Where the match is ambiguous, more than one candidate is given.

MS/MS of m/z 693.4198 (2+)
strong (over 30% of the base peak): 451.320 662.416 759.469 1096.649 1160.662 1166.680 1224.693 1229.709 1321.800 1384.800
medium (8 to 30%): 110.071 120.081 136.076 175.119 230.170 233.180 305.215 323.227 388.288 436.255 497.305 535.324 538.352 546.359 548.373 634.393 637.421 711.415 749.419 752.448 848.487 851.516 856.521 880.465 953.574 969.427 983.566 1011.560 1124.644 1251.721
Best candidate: (+304.21)-MVVDVSK(+304.21) (99%)
Modifications: a TMTpro tag on the N-terminus and a TMTpro tag on K7; Chemical formula: C49[13C]14H110N10[15N]4O17S; Theoretical neutral mass: 1384.8245 Da; Precursor error: +0.4 ppm; Cleavages seen: 6 of 6; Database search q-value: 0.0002; From protein: Disco-interacting protein 2 homolog B (Dip2b, A0ABK0M0J6); Position in protein: 1135-1141; Species: Rattus norvegicus; Observed mass: 1384.825 Da
Fragment matches: 451.32 y1; 749.42 b4; 305.22 tag ion; 436.26 b1; 535.32 b2; 637.42 y3; 848.49 b5; 538.35 y2; 752.45 y4; 634.39 b3; 851.52 y5

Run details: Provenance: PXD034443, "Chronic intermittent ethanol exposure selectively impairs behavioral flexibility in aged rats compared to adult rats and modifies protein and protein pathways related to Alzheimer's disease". Sample organism: Rattus norvegicus. Sample conditions: material: hippocampus; time: young adult (8 weeks old at start); tmt mix: ethanol gavage and water gavage rats; fraction: 10. The digestion used trypsin. Data were collected on Q Exactive HF.